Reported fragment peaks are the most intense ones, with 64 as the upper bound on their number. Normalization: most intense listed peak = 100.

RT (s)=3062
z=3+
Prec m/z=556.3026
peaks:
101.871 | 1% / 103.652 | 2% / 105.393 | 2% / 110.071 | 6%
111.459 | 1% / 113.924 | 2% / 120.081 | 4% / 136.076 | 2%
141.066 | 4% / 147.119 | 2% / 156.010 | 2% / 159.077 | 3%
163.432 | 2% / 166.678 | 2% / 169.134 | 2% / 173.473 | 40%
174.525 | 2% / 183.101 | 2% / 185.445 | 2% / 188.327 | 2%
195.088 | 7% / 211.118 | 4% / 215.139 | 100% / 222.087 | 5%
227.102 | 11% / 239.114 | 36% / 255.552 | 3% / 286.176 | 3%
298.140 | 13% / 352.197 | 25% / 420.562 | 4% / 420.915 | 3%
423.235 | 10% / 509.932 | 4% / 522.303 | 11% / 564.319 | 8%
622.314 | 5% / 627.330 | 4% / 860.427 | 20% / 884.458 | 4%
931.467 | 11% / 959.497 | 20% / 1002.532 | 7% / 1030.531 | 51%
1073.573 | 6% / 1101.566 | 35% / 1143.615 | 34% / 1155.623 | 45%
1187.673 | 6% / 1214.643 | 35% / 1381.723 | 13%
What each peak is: y2 +PV (215.14), y3 +A (286.18), b2 +TH (239.11), b3 +L (352.20), b4 +A (423.24), b5 +V (522.30), b11 (1155.62), b13 +PE (1381.72), a2 (211.12), int. PE (227.10), int. PEA (298.14), imm H (110.07), imm F (120.08)
Peptide: THLAVSFGRSVPEAPV
ID confidence: 90%
Modified residues: none; Chemical formula: C75H119N21O22; Precursor mass error: +1.3 ppm; Share of listed intensity explained: 45%; Source protein: Immunoglobulin superfamily member 8 (IGSF8, Q969P0); Position in protein: 196-211; Precursor neutral mass: 1665.886 Da; Residues the ladder does not order: T1-H2, S6-V11, P12-E13, P15-V16

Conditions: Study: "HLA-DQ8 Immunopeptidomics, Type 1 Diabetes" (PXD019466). The material is from Homo sapiens. The experiment did not involve protease digestion of the sample. Analysis was carried out on Orbitrap Fusion.